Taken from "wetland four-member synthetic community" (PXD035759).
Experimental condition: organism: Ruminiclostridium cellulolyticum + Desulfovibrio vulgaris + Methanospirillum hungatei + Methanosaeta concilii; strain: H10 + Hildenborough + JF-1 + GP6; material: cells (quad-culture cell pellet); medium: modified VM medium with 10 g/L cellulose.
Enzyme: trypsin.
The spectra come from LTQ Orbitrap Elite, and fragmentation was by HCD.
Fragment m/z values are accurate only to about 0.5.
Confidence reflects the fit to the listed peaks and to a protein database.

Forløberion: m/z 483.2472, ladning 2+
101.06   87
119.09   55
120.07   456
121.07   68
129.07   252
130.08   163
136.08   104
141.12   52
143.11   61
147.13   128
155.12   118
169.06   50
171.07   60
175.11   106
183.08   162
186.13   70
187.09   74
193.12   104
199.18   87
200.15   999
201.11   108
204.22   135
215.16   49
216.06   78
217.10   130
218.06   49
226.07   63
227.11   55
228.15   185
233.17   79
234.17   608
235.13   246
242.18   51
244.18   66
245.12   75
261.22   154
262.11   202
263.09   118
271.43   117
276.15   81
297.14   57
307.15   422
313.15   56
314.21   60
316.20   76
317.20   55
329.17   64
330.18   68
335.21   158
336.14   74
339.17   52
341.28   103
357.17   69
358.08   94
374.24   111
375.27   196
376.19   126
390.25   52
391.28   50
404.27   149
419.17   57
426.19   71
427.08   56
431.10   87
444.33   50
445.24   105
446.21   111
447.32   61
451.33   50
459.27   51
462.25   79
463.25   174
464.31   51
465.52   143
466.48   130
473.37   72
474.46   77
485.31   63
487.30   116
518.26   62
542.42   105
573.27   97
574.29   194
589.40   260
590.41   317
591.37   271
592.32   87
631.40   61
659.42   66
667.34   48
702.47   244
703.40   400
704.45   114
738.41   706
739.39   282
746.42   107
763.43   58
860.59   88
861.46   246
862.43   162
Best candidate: NLFQQMGK (prob. 0.99)
PTMs: none
Elemental formula: C42H68N12O12S
Calculated mass: 964.4800 Da
Backbone bonds with an ion: 6 of 7
Neutral mass: 964.480 Da
Residues the ladder does not order: N1-L2
Fragment matches:
120.07	immonium F
147.13	y1+
186.13	y2-H2O+
200.15	a2+
204.22	y2+
228.15	b2+
335.21	y3+
357.17	b3-H2O+
375.27	b3+
446.21	y4-NH3+
463.25	y4+
464.31	y4+ isotope
485.31	b4-H2O+
574.29	y5-NH3+
591.37	y5+
592.32	y5+ isotope
631.40	b5+
738.41	y6+
739.39	y6+ isotope